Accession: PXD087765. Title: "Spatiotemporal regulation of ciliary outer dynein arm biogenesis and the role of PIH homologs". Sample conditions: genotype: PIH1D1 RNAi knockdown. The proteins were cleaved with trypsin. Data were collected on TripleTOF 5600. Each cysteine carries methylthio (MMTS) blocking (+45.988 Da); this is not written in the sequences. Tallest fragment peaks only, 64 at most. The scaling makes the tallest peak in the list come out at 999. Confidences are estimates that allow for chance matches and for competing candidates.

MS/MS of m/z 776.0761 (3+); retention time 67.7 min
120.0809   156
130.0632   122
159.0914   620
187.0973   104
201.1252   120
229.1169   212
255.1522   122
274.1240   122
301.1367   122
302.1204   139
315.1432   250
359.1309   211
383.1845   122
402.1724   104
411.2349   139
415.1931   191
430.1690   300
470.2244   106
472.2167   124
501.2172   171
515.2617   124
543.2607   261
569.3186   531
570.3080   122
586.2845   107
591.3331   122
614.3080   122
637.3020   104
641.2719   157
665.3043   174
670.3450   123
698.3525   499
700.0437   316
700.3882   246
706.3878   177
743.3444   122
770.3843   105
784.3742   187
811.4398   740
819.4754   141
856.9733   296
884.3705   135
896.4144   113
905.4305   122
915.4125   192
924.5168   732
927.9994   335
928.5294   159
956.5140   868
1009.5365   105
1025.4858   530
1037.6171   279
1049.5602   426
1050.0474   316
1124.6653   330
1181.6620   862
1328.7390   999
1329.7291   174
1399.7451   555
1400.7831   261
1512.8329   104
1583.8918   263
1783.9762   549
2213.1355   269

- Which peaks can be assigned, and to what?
  120.0809	Imm-F
159.0914	Imm-W
201.1252	a2
229.1169	b2
315.1432	int. WGA
359.1309	int. DWG
411.2349	y3
415.1931	b3
430.1690	int. DWGA
472.2167	b4
515.2617	a5
543.2607	b5
569.3186	y5
591.3331	y11²⁺
614.3080	b6
698.3525	y6
700.0437	y20³⁺
700.3882	y13²⁺
743.3444	b7
770.3843	prec-NH3³⁺
811.4398	y7
856.9733	y16²⁺
924.5168	y8
927.9994	y18²⁺
956.5140	y19²⁺
1037.6171	y9
1049.5602	y20²⁺
1050.0474	y20²⁺+i
1124.6653	y10
1181.6620	y11
1328.7390	y12
1329.7291	y12+i
1399.7451	y13
1512.8329	y14
1583.8918	y15
1783.9762	y17
2213.1355	y21

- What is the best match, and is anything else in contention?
  #1 IDWGAAEALAFGSLLLEGTHVR (0.99)